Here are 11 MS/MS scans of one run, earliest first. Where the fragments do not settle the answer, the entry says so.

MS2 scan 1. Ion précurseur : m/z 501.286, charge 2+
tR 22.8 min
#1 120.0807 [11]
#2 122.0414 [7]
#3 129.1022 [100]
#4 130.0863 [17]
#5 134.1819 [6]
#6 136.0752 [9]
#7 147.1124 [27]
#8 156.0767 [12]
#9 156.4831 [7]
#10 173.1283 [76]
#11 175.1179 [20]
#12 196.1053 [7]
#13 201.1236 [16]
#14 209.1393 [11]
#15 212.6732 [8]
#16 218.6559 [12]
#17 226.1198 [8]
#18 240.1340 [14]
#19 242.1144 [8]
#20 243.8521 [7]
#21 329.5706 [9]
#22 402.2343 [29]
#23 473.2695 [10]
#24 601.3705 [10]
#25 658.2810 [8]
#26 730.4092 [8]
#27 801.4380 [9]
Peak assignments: y1 +K 147.1124, y4 +PAS 402.2343, y5 +A 473.2695, y6 +K 601.3705, y7 +E 730.4092, y8 +A 801.4380, b2 +SL 201.1236, y1-18 129.1022, y1-17 130.0863, a2 173.1283, APA internal 240.1340
Hits: {"SLAEKAPASK": "secure, 99%"}
Calculated mass: 1000.5553 Da; Measured neutral mass: 1000.557 Da; Peptide ends: one end was not made by the enzyme; Order taken from the database: S1-L2, P7-S9

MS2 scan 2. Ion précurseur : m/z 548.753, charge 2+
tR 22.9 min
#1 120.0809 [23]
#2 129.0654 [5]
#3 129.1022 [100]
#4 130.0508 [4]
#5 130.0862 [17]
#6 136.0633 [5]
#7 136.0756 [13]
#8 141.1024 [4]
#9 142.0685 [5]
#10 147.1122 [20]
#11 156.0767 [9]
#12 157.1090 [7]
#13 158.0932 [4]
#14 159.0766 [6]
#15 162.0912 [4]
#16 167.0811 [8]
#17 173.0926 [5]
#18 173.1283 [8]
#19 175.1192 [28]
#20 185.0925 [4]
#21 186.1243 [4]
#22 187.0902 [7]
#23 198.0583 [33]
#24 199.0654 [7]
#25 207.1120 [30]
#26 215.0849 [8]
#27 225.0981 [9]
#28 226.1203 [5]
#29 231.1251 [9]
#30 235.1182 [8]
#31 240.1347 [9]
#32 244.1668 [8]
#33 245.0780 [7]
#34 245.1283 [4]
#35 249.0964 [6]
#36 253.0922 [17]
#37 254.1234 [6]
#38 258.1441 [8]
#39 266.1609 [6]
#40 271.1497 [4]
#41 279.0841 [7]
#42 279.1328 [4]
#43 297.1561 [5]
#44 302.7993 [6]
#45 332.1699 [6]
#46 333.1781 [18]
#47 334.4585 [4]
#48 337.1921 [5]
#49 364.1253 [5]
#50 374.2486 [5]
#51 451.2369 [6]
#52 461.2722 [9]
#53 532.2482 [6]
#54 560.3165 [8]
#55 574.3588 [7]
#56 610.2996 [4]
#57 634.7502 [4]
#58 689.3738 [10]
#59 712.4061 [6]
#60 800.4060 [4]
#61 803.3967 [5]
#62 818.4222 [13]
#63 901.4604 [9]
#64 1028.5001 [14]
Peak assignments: y1 +K 147.1122, y3 +GE 333.1781, y4 +K 461.2722, y5 +L 574.3588, y6 +D 689.3738, y7 +E 818.4222, b2 +MM(ox) 279.0841, y1-18 129.1022, y1-17 130.0862, y2-18 258.1441, y7-18 800.4060, y8-64 901.4604, b2-64 215.0849
Hits: {"MM(ox)EDLKGEK": "uncertain, 50%", "M(ox)MEDLKGEK": "uncertain, 50%"}
The site of the modification is ambiguous.
Measured neutral mass: 1095.491 Da

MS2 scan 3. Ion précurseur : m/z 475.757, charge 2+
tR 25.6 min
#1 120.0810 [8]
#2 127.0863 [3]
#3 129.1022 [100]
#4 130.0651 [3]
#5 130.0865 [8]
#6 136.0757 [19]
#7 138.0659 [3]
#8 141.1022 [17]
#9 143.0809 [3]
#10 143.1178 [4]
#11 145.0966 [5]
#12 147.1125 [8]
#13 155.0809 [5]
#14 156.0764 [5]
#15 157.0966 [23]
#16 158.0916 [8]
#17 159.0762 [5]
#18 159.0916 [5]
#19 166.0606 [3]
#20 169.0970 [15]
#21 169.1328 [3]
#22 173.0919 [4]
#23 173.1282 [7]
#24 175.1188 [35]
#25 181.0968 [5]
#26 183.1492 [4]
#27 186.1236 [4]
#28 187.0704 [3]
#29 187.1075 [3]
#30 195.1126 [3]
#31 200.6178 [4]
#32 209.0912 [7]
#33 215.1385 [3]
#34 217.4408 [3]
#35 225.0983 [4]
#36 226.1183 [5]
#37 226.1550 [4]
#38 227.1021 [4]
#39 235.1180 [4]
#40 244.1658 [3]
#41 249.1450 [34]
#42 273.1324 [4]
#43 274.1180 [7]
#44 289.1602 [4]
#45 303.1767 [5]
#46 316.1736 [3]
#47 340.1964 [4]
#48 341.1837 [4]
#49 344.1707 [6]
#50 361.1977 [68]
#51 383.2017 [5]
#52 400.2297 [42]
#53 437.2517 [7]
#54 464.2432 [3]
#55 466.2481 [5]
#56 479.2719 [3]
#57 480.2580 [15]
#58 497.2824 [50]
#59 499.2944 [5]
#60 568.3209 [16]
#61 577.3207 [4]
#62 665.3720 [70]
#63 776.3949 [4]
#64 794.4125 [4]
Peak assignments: y1 +R 175.1188, y3 +GA 303.1767, y4 +P 400.2297, y5 +P 497.2824, y5^2 249.1450, y6 +A 568.3209, y7 +P 665.3720, y8 +E 794.4125, b2 +GV 157.0966, b9 776.3949, y1-17 158.0916, y4-17 383.2017, y5-17 480.2580, a2 129.1022, PG-28 internal 127.0863, PA-28 internal 141.1022, PG internal 155.0809, PA internal 169.0970, PP internal 195.1126, EP-18 internal 209.0912, PGA internal 226.1183, EP internal 227.1021
Hits: {"GVEPAPPGAR": "secure, 99%"}
Calculated mass: 949.4981 Da; Measured neutral mass: 949.499 Da; Peptide ends: one end was not made by the enzyme; Order taken from the database: G1-V2, G8-A9

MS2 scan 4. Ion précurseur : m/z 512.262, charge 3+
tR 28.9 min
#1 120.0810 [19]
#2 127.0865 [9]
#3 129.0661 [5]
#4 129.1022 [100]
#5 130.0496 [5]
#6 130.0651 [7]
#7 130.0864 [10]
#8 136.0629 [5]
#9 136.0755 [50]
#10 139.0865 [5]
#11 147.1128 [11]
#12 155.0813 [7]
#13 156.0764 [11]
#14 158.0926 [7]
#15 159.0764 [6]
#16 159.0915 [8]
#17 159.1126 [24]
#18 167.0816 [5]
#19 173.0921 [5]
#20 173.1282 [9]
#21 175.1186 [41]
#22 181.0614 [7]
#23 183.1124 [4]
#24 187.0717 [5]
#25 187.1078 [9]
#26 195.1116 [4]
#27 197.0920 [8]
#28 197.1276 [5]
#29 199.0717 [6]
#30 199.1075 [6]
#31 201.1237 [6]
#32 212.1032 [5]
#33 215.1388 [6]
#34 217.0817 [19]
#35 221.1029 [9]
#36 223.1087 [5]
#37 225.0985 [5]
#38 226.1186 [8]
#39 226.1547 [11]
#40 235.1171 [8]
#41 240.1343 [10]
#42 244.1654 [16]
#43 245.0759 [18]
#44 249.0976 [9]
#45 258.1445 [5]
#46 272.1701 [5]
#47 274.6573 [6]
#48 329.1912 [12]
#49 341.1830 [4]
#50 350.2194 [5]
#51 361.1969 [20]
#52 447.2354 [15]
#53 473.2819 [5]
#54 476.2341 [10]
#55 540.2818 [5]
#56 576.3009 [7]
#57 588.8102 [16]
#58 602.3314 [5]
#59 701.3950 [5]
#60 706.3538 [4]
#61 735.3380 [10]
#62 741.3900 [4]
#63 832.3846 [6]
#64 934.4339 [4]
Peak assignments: y1 +R 175.1186, y4 +NIA 473.2819, y5 +E 602.3314, y6 +V 701.3950, b5 576.3009, a2 158.0926
Hits: {"ANRPHEEVENIAR": "probable, 85%"}
Calculated mass: 1533.7648 Da; Measured neutral mass: 1533.764 Da; Peptide ends: one end was not made by the enzyme; Order taken from the database: A1-H5, N10-A12

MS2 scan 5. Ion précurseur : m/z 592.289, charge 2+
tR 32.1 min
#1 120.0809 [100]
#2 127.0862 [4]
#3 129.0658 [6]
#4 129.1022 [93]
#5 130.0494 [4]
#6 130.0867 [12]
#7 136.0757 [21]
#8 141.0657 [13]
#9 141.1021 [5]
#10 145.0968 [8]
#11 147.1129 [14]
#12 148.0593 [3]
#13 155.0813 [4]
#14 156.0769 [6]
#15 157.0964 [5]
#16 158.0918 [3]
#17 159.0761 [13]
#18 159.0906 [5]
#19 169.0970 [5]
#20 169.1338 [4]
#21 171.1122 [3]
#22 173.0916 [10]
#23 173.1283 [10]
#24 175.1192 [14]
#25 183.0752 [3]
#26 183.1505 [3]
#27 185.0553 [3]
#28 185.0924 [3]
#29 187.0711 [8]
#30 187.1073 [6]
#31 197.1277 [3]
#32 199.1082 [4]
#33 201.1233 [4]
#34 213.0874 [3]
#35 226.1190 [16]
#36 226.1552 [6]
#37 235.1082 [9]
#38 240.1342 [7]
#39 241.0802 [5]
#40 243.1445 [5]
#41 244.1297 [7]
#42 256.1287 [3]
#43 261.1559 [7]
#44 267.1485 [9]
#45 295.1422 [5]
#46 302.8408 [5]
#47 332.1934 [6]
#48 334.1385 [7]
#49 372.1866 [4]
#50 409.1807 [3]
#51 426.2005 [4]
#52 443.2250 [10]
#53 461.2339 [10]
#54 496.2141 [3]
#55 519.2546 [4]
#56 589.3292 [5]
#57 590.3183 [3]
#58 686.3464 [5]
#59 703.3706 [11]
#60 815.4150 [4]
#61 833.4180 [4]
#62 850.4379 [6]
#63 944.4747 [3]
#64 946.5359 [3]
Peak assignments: y1 +K 147.1129, y2 +N 261.1559, y3 +A 332.1934, y4 +E 461.2339, y5 +K 589.3292, y6 +N 703.3706, y7 +F 850.4379, b2 +AD 187.0711, b3 +F 334.1385, y1-18 129.1022, y1-17 130.0867, y2-18 243.1445, y2-17 244.1297, y4-18 443.2250, y6-17 686.3464, y7-17 833.4180, a2 159.0761, NKE internal 372.1866, FNKE internal 519.2546, immonium F 120.0809
Hits: {"ADFFNKEANK": "secure, 99%"}
Calculated mass: 1182.5669 Da; Measured neutral mass: 1182.563 Da; Peptide ends: one end was not made by the enzyme; Order taken from the database: A1-D2

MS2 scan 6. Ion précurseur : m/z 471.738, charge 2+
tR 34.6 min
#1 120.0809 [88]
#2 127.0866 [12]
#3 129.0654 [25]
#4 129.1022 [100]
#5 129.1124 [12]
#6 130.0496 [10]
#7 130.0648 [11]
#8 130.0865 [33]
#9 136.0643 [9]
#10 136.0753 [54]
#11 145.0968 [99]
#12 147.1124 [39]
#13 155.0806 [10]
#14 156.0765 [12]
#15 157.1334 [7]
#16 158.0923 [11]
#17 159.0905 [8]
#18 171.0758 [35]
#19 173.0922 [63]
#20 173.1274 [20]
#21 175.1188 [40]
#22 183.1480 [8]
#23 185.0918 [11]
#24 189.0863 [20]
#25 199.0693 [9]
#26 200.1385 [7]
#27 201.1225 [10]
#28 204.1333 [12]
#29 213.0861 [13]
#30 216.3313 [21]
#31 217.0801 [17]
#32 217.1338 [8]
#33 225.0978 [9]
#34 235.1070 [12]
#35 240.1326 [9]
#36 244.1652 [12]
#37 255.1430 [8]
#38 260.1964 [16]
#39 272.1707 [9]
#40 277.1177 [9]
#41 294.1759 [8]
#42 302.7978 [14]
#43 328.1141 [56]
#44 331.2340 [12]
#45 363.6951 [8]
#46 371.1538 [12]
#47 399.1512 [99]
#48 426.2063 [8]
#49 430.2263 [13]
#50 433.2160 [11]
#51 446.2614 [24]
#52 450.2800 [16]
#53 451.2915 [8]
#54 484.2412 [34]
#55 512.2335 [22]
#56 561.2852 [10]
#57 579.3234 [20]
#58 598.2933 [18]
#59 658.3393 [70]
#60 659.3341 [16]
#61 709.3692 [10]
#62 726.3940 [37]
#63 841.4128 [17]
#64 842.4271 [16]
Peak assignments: y1 +K 147.1124, y2 +F 294.1759, y3 +R 450.2800, y4 +E 579.3234, y5 +F 726.3940, y5^2 363.6951, y6 +D 841.4128, b2 +TD 217.0801, y1-18 129.1022, y1-17 130.0865, y5-17 709.3692, b2-18 199.0693, a2 189.0863, FER internal 433.2160, immonium F 120.0809, immonium R 129.1124
Hits: {"TDFERFK": "secure, 99%"}
Calculated mass: 941.4607 Da; Measured neutral mass: 941.461 Da; Peptide ends: one end was not made by the enzyme; Order taken from the database: none

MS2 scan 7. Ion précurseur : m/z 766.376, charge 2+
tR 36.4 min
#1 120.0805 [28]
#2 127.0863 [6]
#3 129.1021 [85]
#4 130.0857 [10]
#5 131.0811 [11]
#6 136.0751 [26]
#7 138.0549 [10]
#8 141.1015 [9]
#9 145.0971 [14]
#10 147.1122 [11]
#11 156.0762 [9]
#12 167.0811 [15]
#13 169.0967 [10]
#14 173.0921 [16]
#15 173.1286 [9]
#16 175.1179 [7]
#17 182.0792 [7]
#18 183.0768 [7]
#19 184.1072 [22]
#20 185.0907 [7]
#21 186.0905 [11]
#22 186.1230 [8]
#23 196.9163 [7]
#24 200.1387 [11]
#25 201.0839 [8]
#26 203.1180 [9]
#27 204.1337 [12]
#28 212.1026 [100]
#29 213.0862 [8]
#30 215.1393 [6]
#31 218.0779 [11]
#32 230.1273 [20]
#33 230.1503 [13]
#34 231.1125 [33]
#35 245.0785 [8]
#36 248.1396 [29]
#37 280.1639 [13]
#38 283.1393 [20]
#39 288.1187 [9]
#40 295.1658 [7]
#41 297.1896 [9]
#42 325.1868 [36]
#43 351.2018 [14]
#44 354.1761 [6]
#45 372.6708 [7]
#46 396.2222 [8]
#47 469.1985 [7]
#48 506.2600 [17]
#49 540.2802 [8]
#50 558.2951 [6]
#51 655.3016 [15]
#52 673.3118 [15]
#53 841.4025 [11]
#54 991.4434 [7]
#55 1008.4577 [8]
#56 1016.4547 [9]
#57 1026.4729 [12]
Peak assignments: y1 +Y 182.0792, y2 +I 295.1658, y4 +PN 506.2600, b2 +EA 201.0839, b5 +TKQ 558.2951, b6 +D 673.3118, b8 +PA 841.4025, b10 +NA 1026.4729, b2-18 183.0768, b5-18 540.2802, b6-18 655.3016, b10-18 1008.4577, a2 173.0921, immonium Y 136.0751
Hits: {"EATKQDPANAPNIY": "secure, 99%"}
Calculated mass: 1530.7314 Da; Measured neutral mass: 1530.737 Da; Peptide ends: one end was not made by the enzyme; Order taken from the database: E1-A2, T3-Q5, P7-A8, N9-A10, P11-N12

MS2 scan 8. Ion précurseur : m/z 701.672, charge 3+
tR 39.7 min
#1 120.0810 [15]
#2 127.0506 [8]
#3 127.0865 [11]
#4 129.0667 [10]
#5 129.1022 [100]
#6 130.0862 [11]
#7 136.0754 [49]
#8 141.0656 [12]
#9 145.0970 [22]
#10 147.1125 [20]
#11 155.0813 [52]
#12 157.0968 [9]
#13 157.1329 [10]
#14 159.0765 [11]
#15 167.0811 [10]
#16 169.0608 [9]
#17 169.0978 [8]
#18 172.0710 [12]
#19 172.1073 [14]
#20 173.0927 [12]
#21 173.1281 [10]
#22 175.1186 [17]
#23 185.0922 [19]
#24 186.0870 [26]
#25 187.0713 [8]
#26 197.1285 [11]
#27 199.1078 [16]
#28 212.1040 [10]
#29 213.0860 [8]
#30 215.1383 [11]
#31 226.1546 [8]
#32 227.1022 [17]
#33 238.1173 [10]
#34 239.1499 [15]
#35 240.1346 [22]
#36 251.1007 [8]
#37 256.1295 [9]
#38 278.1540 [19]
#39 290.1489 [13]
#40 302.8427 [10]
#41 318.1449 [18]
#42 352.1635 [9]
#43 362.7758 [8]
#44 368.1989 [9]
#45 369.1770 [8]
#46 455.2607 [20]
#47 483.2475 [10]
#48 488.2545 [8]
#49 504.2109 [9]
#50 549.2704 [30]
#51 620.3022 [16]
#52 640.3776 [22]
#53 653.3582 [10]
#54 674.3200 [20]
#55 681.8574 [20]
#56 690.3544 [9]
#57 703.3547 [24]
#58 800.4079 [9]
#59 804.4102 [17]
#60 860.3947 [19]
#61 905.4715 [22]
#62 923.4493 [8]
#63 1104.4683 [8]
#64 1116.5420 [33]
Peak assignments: y1 +K 147.1125, y2 +M 278.1540, y4 +RD 549.2704, y6 +PG 703.3547, y7 +T 804.4102, y10 +PSQ 1116.5420, b2 +GE 187.0713, b5 +PGY 504.2109, y1-18 129.1022, y1-17 130.0862, b2-18 169.0608, a2 159.0765, a3 256.1295, AGG internal 186.0870, PGY internal 318.1449, immonium Y 136.0754
Hits: {"GEPGYPSAGGLPSQTPGRDMK via the M+1 peak": "probable, 90%"}
Calculated mass: 2100.9899 Da; Measured neutral mass: 2101.994 Da (M+1 peak); Order taken from the database: G1-E2, P3-Y5, P6-L11, P12-Q14, P16-G17, R18-D19

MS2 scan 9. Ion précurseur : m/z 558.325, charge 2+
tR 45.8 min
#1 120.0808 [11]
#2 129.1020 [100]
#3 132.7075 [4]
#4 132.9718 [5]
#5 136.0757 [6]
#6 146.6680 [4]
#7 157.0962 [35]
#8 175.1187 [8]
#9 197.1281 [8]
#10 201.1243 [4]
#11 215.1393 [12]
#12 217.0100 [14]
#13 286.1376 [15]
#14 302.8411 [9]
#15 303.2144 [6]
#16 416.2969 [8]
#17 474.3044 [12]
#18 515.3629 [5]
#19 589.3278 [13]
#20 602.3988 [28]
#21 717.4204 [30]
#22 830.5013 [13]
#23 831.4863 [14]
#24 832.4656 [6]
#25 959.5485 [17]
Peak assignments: y1 +R 175.1187, y2 +K 303.2144, y7 830.5013, y8 +E 959.5485, b2 +GV 157.0962, b3 +E 286.1376, a2 129.1020, LS internal 201.1243
Hits: {"GVEDVILSKR": "uncertain, 60%"}
Measured neutral mass: 1114.635 Da

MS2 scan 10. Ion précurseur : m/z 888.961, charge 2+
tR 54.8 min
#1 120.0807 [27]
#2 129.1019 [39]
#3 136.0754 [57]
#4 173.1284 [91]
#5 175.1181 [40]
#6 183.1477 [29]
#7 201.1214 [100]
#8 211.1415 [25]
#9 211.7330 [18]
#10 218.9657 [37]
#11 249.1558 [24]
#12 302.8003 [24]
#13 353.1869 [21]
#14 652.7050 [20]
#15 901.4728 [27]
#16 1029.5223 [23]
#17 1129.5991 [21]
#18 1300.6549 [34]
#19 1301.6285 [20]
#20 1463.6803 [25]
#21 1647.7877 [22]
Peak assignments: y1 +R 175.1181, y7 901.4728, y8 +Q 1029.5223, y11 +GDV 1300.6549, b2 +SI 201.1214, a2 173.1284, immonium Y 136.0754
Hits: {"SILYGDVQEEQNLIR": "probable, 90%"}
Calculated mass: 1775.9054 Da; Measured neutral mass: 1775.907 Da; Peptide ends: one end was not made by the enzyme; Order taken from the database: S1-I2, L3-Y4, G5-V7, E9-I14

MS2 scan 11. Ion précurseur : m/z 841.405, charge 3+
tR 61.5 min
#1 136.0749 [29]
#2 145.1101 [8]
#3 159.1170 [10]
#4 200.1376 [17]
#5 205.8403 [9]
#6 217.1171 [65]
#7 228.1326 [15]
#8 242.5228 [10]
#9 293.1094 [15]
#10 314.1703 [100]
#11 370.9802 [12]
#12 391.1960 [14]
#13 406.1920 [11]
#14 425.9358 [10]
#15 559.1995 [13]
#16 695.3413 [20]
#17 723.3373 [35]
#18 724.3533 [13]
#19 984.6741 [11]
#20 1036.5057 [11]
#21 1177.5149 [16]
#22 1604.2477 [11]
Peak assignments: y2 +PT 217.1171, y3 +P 314.1703, y9 1036.5057, b2 +NL 228.1326, b3 +Y 391.1960, a2 200.1376, YE internal 293.1094, PNREPE internal 723.3373, immonium Y 136.0749
Hits: {"NLYELLGNDPELDPNREPEPPT": "uncertain, 60%"}
Measured neutral mass: 2521.193 Da

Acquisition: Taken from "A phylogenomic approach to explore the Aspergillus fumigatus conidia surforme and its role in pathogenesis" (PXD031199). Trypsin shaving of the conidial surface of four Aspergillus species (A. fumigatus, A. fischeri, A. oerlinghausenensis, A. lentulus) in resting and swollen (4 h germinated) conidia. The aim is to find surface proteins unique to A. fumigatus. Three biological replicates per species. Experimental condition: material: conidial surface peptides (trypsin shaving); medium: potato dextrose agar. Enzymatic digestion was performed using trypsin. Source instrument: Q Exactive HF.